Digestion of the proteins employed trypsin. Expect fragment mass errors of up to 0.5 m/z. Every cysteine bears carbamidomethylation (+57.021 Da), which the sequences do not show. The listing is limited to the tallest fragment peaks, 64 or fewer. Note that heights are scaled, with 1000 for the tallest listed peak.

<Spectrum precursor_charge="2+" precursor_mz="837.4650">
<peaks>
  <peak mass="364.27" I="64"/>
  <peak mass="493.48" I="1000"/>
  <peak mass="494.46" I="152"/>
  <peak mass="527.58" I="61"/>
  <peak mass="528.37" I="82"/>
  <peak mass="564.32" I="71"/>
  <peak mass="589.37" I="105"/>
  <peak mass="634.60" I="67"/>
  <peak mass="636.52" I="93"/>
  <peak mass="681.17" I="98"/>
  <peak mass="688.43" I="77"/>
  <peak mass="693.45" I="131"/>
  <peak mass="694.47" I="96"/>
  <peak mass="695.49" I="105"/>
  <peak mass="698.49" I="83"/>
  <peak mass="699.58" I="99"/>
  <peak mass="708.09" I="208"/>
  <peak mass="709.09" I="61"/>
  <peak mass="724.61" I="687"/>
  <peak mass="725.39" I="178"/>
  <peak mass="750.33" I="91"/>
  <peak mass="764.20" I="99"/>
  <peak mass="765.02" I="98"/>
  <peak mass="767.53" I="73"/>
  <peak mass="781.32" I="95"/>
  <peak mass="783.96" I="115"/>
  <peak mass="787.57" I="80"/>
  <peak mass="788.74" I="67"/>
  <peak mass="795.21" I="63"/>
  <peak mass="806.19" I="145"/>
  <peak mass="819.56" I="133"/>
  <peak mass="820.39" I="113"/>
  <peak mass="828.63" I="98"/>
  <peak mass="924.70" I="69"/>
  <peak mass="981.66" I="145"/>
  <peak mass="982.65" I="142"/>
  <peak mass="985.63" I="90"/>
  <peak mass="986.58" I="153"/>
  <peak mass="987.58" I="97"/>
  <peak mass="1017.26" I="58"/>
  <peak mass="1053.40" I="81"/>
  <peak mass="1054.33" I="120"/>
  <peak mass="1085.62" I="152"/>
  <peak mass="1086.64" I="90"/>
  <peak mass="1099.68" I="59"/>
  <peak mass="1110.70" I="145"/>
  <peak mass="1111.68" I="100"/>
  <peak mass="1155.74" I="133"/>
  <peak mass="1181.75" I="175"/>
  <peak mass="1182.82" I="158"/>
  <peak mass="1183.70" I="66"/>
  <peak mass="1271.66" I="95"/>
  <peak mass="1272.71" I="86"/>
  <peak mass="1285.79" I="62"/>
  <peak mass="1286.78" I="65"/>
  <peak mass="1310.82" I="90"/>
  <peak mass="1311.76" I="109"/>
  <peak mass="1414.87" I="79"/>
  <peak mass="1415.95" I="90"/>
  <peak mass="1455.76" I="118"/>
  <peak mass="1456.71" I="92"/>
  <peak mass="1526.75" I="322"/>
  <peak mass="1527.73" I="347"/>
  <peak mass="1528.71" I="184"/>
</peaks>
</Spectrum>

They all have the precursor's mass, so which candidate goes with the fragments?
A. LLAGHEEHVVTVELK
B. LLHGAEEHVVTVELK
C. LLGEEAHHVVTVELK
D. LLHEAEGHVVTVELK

LLHEAEGHVVTVELK, option D.

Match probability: 99%
Matched peaks: b3+ = 364.27, b4+ = 493.48, b4+ isotope = 494.46, b5+ = 564.32, y5+ = 589.37, y6+ = 688.43, b6+ = 693.45, b13++ = 708.09, y13++ = 724.61, b7+ = 750.33, y7+ = 787.57, p-H2O++ = 828.63, y8+ = 924.70, y9+ = 981.66, b9+ = 986.58, b9+ isotope = 987.58, b10+ = 1085.62, b10+ isotope = 1086.64, y10+ = 1110.70, y10+ isotope = 1111.68, y11+ = 1181.75, y11+ isotope = 1182.82, b12+ = 1285.79, y12+ = 1310.82, b13+ = 1414.87, b14+ = 1527.73, b14+ isotope = 1528.71